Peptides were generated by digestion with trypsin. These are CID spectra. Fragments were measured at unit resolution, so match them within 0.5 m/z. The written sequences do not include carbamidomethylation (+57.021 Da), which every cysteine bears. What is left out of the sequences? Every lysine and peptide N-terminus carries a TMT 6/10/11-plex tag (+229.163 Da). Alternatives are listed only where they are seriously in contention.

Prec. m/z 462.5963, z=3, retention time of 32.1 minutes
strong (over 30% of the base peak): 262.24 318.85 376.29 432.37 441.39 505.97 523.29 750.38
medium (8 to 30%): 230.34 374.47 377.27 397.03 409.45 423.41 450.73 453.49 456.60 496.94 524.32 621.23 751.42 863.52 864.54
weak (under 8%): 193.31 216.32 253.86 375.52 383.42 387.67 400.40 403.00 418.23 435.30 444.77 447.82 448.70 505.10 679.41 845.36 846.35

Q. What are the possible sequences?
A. YLDELM(+15.99)K
Match confidence: 90%
Other possibilities: none

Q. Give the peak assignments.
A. y2++ = 262.24, y3++ = 318.85, y1 = 376.29, y1 isotope = 377.27, y4++ = 383.42, b5-H2O++ = 423.41, b5++ = 432.37, prec-H2O+++ = 456.60, b6++ = 505.97, y2 = 523.29, y2 isotope = 524.32, b3 = 621.23, b4 = 750.38, b4 isotope = 751.42, b5-H2O = 845.36, b5-H2O isotope = 846.35, b5 = 863.52, b5 isotope = 864.54